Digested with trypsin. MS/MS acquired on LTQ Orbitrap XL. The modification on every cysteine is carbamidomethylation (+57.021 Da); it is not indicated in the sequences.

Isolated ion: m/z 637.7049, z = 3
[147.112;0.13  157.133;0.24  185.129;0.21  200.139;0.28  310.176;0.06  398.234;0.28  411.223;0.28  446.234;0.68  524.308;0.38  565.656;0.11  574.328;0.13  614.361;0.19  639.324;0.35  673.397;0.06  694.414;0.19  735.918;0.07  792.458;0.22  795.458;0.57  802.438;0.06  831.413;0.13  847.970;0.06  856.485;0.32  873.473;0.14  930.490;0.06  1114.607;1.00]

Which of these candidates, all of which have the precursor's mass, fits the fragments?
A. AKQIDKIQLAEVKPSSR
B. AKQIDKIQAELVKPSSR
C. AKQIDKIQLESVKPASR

A

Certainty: 0.99
Annotated peaks: 446.234 = y4; 574.328 = y5 +K; 673.397 = y6 +V; 802.438 = y7 +E; 873.473 = y8 +A; 1114.607 = y10 +QL; 614.361 = y11(2+) +I; 735.918 = y13(2+) +DK; 792.458 = y14(2+) +I; 856.485 = y15(2+) +Q; 200.139 = b2 +AK; 847.970 = y15-NH3(2+); 157.133 = internal-LA-CO; 185.129 = internal-LA